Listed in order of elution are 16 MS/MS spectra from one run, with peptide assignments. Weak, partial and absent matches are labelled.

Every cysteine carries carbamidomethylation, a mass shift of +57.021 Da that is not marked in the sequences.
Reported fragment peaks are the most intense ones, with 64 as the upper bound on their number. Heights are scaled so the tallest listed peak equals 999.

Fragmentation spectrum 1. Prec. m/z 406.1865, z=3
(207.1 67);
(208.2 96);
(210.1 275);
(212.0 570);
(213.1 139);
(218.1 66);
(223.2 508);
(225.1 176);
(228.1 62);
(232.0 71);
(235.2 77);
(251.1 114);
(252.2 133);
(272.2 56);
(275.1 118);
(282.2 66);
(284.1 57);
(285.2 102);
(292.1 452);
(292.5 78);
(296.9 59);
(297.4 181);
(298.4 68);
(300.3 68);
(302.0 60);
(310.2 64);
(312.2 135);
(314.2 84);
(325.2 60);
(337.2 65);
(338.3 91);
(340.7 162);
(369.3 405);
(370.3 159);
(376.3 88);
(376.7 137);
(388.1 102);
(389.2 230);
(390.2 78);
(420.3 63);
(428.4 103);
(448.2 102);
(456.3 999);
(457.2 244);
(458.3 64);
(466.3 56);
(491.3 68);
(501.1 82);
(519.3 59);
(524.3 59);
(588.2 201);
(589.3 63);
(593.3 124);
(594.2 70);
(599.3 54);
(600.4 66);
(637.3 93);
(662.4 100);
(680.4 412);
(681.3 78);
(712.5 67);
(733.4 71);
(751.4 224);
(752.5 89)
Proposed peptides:
1) QSSYASHSGHR: 99%
Error: -0.3 ppm
Stretches of unproven order: Q1-S2, S3-Y4, H10-R11
Explained peaks: y2 (312.2), y3 (369.3), y4 (456.3), y5 (593.3), y5++ (297.4), y6 (680.4), y6++ (340.7), y7 (751.4), y7++ (376.3), y9++ (501.1), b4 (466.3), b3-H2O (285.2), b4-H2O (448.2), b5-H2O (519.3), a3 (275.1), y4 isotope (457.2), y6 isotope (681.3), y7 isotope (752.5)

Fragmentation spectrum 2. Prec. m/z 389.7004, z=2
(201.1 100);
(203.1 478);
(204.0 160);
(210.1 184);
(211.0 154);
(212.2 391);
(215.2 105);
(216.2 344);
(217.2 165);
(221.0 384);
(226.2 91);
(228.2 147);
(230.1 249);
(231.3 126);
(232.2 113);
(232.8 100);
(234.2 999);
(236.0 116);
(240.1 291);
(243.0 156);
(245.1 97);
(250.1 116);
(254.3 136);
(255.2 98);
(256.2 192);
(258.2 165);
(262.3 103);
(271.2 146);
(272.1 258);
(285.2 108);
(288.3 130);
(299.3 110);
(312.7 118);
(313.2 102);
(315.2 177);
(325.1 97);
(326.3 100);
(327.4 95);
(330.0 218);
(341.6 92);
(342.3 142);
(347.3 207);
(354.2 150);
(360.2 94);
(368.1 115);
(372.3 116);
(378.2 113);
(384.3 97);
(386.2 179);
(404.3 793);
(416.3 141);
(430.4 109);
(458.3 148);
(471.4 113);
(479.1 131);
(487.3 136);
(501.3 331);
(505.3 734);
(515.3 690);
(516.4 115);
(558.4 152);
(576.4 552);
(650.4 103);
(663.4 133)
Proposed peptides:
1) DSATGLSK: 90%
Error: -0.8 ppm
Stretches of unproven order: S7-K8
Explained peaks: y2 (234.2), y3 (347.3), y4 (404.3), y5 (505.3), y6 (576.4), y7 (663.4), b2 (203.1), y6-H2O (558.4), b3-H2O (256.2)

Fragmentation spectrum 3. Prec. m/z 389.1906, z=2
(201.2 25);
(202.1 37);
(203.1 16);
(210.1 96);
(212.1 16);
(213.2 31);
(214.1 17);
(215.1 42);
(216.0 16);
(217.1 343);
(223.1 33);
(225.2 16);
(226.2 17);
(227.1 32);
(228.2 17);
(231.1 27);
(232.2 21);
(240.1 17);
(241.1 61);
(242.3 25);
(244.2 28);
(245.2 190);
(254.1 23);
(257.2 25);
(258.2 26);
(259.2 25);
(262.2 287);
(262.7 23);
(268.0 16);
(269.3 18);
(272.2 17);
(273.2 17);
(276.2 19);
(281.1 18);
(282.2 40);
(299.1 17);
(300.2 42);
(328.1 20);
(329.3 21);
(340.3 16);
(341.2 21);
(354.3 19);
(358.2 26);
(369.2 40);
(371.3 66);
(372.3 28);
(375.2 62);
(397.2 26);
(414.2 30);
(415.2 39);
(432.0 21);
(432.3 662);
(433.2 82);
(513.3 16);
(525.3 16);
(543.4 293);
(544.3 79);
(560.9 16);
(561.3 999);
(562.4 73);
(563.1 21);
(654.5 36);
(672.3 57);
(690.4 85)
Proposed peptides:
1) SEEGLSR: 90%
Error: +0.3 ppm
Stretches of unproven order: S6-R7
Explained peaks: y2 (262.2), y3 (375.2), y4 (432.3), y5 (561.3), y6 (690.4), b2 (217.1), y2-H2O (244.2), y2-NH3 (245.2), y4-H2O (414.2), y5-H2O (543.4), y6-H2O (672.3), b3-H2O (328.1), y4 isotope (433.2), y5 isotope (562.4)

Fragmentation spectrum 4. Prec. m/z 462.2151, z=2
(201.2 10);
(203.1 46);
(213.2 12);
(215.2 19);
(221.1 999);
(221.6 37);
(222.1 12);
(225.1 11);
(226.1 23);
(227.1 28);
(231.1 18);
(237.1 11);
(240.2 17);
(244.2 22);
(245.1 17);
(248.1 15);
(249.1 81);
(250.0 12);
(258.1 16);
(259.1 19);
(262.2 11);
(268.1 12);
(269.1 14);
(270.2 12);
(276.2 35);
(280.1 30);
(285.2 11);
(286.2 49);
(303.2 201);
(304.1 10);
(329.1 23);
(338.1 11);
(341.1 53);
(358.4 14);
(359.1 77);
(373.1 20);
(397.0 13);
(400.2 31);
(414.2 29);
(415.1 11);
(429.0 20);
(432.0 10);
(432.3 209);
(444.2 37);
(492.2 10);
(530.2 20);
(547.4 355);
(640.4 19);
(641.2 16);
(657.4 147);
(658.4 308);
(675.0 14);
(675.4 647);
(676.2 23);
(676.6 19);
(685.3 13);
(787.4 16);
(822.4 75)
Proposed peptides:
1) TFQDEQR: 98%
Error: +1.3 ppm
Stretches of unproven order: Q6-R7
Explained peaks: y2 (303.2), y3 (432.3), y4 (547.4), y5 (675.4), y6 (822.4), b2 (249.1), y2-NH3 (286.2), y3-H2O (414.2), y5-H2O (657.4), y5-NH3 (658.4), b3-H2O (359.1), a2 (221.1), y3-H2O isotope (415.1), y5 isotope (676.2)

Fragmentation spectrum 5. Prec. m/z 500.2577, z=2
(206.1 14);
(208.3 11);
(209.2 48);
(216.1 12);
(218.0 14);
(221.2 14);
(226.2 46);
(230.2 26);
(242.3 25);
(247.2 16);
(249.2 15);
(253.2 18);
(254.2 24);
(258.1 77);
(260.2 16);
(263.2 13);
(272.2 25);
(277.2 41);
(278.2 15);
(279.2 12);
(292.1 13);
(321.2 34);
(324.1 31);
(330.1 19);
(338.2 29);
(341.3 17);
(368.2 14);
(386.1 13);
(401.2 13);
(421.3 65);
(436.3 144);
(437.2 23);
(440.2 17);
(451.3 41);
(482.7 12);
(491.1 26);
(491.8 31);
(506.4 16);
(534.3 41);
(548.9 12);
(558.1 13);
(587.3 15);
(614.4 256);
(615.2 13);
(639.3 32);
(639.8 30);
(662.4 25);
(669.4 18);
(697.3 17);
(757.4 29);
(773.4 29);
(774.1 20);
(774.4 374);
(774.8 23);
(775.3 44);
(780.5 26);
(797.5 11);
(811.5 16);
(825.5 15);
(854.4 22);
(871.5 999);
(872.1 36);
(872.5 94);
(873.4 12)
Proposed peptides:
1) KPCYIYR: 99%
Error: +0.1 ppm
Stretches of unproven order: Y6-R7
Explained peaks: y2 (338.2), y3 (451.3), y4 (614.4), y5 (774.4), y6 (871.5), y6++ (436.3), b2 (226.2), b5 (662.4), y2-NH3 (321.2), y5-NH3 (757.4), y6-NH3 (854.4), b2-NH3 (209.2), y4 isotope (615.2)

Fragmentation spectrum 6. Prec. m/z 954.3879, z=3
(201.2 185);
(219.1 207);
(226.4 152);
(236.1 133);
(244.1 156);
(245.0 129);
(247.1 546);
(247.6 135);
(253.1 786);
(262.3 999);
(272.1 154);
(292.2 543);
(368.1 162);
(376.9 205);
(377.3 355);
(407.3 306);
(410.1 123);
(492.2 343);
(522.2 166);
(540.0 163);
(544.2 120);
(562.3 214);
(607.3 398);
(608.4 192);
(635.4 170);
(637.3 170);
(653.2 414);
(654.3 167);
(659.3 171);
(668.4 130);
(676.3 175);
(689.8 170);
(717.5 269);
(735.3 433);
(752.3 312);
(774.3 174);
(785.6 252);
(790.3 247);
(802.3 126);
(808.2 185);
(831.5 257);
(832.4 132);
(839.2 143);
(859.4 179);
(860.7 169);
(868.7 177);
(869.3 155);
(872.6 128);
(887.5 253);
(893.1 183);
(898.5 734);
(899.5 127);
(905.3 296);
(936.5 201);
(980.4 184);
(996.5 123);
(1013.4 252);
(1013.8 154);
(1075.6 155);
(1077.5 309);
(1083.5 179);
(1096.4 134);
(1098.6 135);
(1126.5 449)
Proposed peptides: unassigned

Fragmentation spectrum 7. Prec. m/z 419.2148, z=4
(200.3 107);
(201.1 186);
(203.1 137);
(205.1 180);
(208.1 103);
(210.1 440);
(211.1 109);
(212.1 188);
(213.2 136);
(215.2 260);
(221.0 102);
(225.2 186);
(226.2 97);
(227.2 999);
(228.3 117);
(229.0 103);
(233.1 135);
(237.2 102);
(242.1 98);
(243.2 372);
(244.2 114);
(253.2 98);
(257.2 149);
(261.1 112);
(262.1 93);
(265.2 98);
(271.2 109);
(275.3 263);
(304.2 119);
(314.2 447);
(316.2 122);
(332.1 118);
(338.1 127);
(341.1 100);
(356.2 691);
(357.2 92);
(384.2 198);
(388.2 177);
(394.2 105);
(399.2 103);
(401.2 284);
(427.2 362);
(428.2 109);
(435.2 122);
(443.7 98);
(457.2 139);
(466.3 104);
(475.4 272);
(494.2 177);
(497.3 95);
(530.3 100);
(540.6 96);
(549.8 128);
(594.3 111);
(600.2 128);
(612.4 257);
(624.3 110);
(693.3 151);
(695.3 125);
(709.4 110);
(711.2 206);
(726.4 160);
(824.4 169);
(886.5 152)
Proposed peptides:
1) LLEAMETCNHSLKK: 99%
Error: +1.5 ppm
Stretches of unproven order: M5-E6
Explained peaks: y2 (275.3), y3 (388.2), y4 (475.4), y5 (612.4), y6 (726.4), y7 (886.5), y7++ (443.7), y8++ (494.2), y10++ (624.3), b2 (227.2), b3 (356.2), b4 (427.2), y2-H2O (257.2), y6-NH3 (709.4), a4 (399.2), a5 (530.3), b3 isotope (357.2), b4 isotope (428.2)

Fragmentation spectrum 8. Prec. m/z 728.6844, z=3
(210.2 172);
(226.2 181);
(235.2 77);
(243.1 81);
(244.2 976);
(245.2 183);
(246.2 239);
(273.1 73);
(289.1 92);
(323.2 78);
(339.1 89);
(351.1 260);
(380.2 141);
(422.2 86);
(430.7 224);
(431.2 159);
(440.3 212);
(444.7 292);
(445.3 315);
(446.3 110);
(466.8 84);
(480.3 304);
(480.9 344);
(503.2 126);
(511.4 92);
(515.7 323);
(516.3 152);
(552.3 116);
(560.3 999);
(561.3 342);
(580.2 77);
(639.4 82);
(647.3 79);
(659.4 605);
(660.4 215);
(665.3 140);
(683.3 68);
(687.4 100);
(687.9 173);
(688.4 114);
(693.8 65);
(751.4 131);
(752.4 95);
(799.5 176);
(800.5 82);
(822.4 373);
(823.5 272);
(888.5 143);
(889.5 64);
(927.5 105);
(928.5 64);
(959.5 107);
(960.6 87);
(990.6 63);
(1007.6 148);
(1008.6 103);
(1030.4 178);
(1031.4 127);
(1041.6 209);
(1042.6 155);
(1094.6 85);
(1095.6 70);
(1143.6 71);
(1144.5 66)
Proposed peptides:
1) [Gln->pyro-Glu]-QSPFHGNHAAINQCQAPVPK: 99%
Error: -0.8 ppm
Stretches of unproven order: Q1-H5, G6-N7, P17-V18, P19-K20
Explained peaks: y2 (244.2), y4 (440.3), y5 (511.4), y6 (639.4), y7 (799.5), y8 (927.5), y9 (1041.6), b5 (580.2), b7 (751.4), b8 (888.5), b8++ (444.7), b9 (959.5), b9++ (480.3), b10 (1030.4), b10++ (515.7), b11 (1143.6), y2-H2O (226.2), a5 (552.3), y7 isotope (800.5), b8 isotope (889.5), y8 isotope (928.5), b10 isotope (1031.4), y9 isotope (1042.6)

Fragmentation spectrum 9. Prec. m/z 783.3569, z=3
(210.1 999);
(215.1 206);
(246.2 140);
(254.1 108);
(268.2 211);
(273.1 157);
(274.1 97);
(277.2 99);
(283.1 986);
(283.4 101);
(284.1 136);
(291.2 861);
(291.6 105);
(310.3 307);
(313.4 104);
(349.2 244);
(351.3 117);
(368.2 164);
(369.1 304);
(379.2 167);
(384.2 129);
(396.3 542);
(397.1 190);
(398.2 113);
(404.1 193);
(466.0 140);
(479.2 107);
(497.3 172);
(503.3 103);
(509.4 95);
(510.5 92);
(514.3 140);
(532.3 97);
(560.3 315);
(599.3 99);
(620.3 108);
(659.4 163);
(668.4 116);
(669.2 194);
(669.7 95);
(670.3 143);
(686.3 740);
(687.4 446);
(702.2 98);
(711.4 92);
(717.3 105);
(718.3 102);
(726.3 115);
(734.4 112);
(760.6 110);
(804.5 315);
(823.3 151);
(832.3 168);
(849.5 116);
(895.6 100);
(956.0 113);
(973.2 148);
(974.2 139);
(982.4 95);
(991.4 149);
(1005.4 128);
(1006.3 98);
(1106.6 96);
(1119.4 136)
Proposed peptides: none found

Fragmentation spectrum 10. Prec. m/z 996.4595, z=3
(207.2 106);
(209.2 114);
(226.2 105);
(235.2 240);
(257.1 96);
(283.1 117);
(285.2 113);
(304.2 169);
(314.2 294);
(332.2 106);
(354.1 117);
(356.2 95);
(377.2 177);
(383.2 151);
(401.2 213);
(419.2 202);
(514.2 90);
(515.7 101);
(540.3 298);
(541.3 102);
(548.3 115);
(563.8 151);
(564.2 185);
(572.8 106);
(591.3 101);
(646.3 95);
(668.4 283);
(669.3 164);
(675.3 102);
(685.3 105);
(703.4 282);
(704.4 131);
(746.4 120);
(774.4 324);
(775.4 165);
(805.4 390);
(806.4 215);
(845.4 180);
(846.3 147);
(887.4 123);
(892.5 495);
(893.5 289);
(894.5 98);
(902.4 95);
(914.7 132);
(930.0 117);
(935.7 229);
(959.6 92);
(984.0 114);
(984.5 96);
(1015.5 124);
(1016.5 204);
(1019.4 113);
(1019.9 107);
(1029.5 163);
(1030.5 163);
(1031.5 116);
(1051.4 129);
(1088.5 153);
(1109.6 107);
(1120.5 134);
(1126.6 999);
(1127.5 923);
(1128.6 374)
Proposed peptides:
1) LAPSFSFHAAGLQM[Oxidation]AGQMPHSHQYSDR: 65%
2) LAPSFSFHAAGLQMAGQM[Oxidation]PHSHQYSDR: 25%
Explained peaks, taking the likeliest candidate: y3 (377.2), y4 (540.3), y5 (668.4), y6 (805.4), y7 (892.5), y9 (1126.6), y9++ (563.8), y18++ (1015.5), b8 (887.4), b22+++ (774.4), y8 or b10 (1029.5), y4 isotope (541.3), y6 isotope (806.4), y7 isotope (893.5)

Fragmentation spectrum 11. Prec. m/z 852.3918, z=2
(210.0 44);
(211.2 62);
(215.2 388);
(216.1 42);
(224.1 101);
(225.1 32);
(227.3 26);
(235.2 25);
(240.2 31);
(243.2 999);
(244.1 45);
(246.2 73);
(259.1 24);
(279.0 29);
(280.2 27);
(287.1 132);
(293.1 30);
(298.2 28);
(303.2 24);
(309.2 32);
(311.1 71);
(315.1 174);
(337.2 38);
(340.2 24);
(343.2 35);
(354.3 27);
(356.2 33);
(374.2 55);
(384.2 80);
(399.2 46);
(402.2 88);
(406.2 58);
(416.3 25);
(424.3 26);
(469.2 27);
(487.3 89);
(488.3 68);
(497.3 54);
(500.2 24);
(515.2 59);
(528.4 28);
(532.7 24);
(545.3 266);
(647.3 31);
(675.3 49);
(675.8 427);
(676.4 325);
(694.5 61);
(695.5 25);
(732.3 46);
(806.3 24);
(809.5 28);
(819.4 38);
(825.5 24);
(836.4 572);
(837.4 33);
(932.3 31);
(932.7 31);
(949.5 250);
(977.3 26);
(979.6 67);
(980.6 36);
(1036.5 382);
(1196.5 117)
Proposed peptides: no reliable match

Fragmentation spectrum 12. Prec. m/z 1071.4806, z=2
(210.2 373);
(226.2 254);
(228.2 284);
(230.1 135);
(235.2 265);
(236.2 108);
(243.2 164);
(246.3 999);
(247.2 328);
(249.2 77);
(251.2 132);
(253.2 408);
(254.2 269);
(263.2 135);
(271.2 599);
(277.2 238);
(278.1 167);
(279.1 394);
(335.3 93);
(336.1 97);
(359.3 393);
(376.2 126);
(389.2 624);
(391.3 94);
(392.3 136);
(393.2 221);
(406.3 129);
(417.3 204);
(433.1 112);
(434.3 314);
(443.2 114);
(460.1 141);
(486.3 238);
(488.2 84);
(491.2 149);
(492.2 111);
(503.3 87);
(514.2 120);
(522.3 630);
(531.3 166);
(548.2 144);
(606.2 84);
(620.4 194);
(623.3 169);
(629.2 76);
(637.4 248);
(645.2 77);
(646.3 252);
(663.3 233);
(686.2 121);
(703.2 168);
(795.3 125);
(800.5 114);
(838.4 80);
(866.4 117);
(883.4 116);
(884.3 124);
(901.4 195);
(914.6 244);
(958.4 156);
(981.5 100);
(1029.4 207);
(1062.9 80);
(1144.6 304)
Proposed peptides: unassigned

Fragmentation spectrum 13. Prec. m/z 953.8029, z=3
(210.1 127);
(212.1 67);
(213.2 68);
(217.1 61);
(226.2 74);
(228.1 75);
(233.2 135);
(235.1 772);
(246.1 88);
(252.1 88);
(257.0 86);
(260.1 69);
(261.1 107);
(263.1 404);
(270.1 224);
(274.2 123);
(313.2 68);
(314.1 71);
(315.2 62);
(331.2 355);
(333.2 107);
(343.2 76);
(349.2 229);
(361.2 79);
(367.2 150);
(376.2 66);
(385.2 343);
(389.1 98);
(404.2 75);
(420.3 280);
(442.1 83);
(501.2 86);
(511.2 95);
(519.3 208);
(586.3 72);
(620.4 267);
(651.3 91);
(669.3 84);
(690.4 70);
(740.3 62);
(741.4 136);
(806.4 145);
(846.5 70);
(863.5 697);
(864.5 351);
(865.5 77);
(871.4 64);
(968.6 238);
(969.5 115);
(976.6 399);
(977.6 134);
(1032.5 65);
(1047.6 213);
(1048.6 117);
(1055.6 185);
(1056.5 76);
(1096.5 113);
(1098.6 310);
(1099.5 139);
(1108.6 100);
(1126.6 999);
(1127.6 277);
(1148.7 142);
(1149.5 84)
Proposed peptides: no peptide assigned

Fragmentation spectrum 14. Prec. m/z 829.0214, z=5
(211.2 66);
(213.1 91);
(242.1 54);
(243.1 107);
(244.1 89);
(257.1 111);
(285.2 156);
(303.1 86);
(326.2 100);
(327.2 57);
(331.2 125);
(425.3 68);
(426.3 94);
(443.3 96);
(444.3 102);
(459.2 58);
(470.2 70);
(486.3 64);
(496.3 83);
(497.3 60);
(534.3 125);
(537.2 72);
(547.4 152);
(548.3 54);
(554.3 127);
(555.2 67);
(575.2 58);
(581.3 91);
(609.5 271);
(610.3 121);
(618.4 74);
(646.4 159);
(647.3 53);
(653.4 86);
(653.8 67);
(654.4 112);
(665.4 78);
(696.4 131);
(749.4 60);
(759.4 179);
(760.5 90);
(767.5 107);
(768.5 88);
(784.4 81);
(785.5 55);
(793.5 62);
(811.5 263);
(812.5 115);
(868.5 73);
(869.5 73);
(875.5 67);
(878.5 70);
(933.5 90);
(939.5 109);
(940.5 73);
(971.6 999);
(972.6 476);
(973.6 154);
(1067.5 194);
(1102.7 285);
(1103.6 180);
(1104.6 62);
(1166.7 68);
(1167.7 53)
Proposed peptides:
1) RQPNISDQQVSALSYSDQIQQPLTNQVMPDIVMLQR: 90%
Error: -0.6 ppm
Stretches of unproven order: R1-Q2, P3-N4, S11-N25, Q26-V27, P29-D30, M33-L34, Q35-R36
Explained peaks: y2 (303.1), y4 (547.4), y5 (646.4), y6 (759.4), y8 (971.6), y8++ (486.3), y9 (1102.7), y11++ (665.4), b2 (285.2), b4 (496.3), b5 (609.5), b6 (696.4), b7 (811.5), b8 (939.5), b8++ (470.2), b9 (1067.5), b9++ (534.3), b10 (1166.7), b7-H2O (793.5), y4 isotope (548.3), b5 isotope (610.3), y5 isotope (647.3), y6 isotope (760.5), b7 isotope (812.5), b8 isotope (940.5), y8 isotope (972.6), y9 isotope (1103.6), b10 isotope (1167.7)

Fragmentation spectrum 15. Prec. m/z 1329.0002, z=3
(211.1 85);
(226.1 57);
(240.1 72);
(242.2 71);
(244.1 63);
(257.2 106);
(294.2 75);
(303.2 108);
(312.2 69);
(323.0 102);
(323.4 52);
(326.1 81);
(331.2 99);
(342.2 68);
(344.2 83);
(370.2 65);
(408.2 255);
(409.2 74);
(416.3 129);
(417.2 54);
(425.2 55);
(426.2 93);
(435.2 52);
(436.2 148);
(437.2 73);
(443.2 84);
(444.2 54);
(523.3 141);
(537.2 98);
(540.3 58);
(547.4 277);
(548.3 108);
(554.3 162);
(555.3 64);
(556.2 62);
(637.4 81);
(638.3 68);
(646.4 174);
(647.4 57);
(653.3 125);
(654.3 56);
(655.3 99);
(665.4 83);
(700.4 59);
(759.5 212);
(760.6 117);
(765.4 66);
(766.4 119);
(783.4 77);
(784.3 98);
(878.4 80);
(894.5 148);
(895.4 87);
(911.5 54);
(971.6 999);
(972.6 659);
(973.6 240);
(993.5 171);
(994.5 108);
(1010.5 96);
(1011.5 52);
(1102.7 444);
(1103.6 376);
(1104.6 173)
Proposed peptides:
1) QPNISDQQVSALSYSDQIQQPLTNQVMPDIVMLQR: 90%
Error: +1.7 ppm
Stretches of unproven order: Q1-P2, N3-S5, S10-N24, Q25-V26, P28-D29, Q34-R35
Explained peaks: y2 (303.2), y3 (416.3), y4 (547.4), y5 (646.4), y6 (759.5), y8 (971.6), y9 (1102.7), y11++ (665.4), b2 (226.1), b5 (540.3), b6 (655.3), b7 (783.4), b8 (911.5), b9 (1010.5), b4-H2O (435.2), b4-NH3 (436.2), b5-NH3 (523.3), b6-H2O (637.4), b7-H2O (765.4), b8-NH3 (894.5), b9-NH3 (993.5), a3 (312.2), b7-NH3 or b14++ (766.4), y4 isotope (548.3), y5 isotope (647.4), y6 isotope (760.6), b8-NH3 isotope (895.4), y8 isotope (972.6), b9-NH3 isotope (994.5), b9 isotope (1011.5), y9 isotope (1103.6)

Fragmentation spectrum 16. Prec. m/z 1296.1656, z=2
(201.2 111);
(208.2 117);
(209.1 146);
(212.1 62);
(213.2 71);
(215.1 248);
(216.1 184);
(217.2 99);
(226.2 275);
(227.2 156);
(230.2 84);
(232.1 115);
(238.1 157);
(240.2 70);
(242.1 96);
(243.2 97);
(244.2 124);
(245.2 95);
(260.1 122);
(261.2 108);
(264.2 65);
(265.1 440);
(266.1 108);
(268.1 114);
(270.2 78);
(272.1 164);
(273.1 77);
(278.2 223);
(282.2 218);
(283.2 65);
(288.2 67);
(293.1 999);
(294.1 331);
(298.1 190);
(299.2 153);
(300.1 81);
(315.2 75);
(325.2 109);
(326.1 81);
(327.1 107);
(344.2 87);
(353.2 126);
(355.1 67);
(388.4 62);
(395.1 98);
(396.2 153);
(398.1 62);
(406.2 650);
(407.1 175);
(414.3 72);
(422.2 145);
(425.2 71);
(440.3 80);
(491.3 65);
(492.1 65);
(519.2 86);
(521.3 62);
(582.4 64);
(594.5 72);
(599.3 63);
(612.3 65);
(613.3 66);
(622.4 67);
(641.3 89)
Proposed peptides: not identified

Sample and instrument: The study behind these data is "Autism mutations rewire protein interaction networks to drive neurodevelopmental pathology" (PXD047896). The biological source of the sample is Homo sapiens. Conditions of this sample: method: Orbitrap Fusion Lumos, label-free. Enzyme: trypsin. The data were collected using HCD fragmentation. Low-resolution MS/MS; allow 0.5 m/z on fragment masses.